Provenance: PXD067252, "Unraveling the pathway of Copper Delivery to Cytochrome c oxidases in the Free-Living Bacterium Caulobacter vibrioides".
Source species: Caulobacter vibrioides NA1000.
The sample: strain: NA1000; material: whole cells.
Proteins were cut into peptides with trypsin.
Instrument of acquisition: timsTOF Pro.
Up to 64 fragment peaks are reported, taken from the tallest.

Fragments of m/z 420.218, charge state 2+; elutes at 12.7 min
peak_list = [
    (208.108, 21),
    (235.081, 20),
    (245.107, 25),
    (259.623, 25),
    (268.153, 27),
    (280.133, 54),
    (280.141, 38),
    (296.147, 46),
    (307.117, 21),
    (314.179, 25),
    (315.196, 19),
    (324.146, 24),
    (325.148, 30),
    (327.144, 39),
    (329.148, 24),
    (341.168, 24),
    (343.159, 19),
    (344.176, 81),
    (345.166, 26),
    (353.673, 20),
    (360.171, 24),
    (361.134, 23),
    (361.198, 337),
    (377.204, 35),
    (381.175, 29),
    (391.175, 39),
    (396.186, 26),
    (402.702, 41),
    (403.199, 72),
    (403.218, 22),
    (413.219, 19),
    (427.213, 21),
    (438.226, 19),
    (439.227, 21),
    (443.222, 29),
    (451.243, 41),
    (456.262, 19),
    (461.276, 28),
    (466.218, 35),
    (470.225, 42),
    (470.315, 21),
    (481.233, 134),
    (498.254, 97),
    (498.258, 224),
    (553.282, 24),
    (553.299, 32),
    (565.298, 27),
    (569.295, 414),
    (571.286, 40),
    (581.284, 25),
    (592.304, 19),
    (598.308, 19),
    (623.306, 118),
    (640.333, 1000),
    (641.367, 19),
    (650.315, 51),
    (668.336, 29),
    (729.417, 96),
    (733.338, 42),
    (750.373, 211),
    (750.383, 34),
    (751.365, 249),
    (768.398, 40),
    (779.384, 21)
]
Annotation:
m/z 280.141: int(AAH)
m/z 324.146: int(HW)
m/z 325.148: b4-NH3
m/z 344.176: y2-NH3
m/z 361.198: y2
m/z 466.218: int(AAHW)
m/z 481.233: y3-NH3
m/z 498.258: y3
m/z 569.295: y4
m/z 623.306: y5-NH3
m/z 640.333: y5
m/z 751.365: y6-NH3
m/z 768.398: y6
Rank 1: AQAAHWR
Confidence in the match: secure, 99%
Modifications: none; Elemental formula: C37H54N14O9; Explained intensity: 60%; Bond coverage: 5 of 6; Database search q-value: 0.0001; Protein: Methyl-accepting chemotaxis protein (CCNA_02402, A0A0H3CAJ9); Position in protein: 68-74; Species: Caulobacter vibrioides; Neutral mass: 838.421 Da